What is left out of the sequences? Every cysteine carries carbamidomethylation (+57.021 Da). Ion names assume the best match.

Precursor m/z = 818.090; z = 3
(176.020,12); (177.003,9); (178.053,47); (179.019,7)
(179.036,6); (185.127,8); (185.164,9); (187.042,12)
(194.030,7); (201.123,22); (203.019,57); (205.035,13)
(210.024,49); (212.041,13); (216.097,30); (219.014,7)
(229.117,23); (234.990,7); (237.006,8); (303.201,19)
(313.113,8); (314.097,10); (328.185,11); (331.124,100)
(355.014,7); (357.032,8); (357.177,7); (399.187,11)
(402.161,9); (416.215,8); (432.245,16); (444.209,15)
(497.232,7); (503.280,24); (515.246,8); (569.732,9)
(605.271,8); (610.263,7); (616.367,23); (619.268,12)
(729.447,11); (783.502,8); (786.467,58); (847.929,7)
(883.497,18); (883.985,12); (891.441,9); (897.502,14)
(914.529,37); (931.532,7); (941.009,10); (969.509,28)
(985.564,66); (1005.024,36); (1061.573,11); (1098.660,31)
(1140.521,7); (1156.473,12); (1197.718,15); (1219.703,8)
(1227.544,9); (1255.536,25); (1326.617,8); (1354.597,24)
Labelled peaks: 185.13 is internal-LA, 201.12 is internal-DL-CO, 216.10 is b2, 229.12 is internal-DL, 303.20 is y3, 313.11 is b3-H2O, 314.10 is b3-NH3, 331.12 is b3, 357.18 is internal-DLAG, 416.22 is a4, 432.25 is y4, 444.21 is b4, 497.23 is b5-H2O, 503.28 is y5, 515.25 is b5, 616.37 is y6, 729.45 is y7, 786.47 is y8, 897.50 is y9-NH3, 914.53 is y9, 941.01 is y19(2+), 969.51 is y20(2+), 985.56 is y10, 1005.02 is y21(2+), 1061.57 is y22(2+), 1098.66 is y11, 1156.47 is b12, 1197.72 is y12, 1227.54 is a13, 1255.54 is b13, 1326.62 is a14, 1354.60 is b14
ID: TNDLAGDGTTTSVVLAQGLIAEGVK with a sodium ion in place of a proton (+21.982 Da) (unlocalised) - good, 90%

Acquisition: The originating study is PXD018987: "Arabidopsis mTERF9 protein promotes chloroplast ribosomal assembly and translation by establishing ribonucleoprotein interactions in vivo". The sample was sourced from Arabidopsis thaliana. enzyme=trypsin. Instrument used: Q Exactive.